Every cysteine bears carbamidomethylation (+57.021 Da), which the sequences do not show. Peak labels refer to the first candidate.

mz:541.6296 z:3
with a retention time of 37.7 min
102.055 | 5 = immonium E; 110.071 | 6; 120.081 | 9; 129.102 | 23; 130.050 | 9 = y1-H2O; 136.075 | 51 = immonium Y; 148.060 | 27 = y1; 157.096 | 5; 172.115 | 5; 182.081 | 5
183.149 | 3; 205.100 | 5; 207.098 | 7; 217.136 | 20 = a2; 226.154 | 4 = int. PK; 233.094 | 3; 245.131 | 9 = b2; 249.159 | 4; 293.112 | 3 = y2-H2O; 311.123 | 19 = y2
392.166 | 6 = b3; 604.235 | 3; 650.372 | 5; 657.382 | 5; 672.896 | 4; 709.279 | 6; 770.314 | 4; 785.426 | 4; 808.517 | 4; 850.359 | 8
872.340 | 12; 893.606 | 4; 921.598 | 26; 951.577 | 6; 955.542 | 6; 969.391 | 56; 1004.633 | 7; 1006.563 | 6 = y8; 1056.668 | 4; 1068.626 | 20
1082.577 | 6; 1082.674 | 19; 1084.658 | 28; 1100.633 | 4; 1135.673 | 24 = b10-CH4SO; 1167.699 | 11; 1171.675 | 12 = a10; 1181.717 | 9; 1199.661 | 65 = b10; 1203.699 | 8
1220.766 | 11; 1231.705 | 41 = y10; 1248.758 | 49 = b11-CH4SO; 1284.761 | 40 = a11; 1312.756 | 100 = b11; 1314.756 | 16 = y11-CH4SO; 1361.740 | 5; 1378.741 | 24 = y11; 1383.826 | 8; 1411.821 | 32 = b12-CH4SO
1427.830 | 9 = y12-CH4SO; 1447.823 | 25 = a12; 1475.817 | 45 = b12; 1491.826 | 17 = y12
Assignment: MLM(ox)PKKNRIAIYE
Match confidence: 0.98
Could also be: none in contention
Modifications: oxidation on M3
Formula: C72H123N19O19S2
Theoretical neutral mass: 1621.8684 Da
Share of listed intensity explained: 64%
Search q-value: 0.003
Source protein: Small ribosomal subunit protein eS10 (RPS10, P46783)
Position in protein: 1-13

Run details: Sample conditions: organism: Homo sapiens infected with Mycobacterium bovis BCG; strain: THP-1; material: macrophage-like cells (PMA-differentiated); treatment: infection with BCG-GFP; extract: HLA class I-bound peptides (W6/32 immunoprecipitation); fraction: pooled even HPLC fractions. These are peptides measured without any protease digest. The instrument used was Orbitrap Fusion Lumos.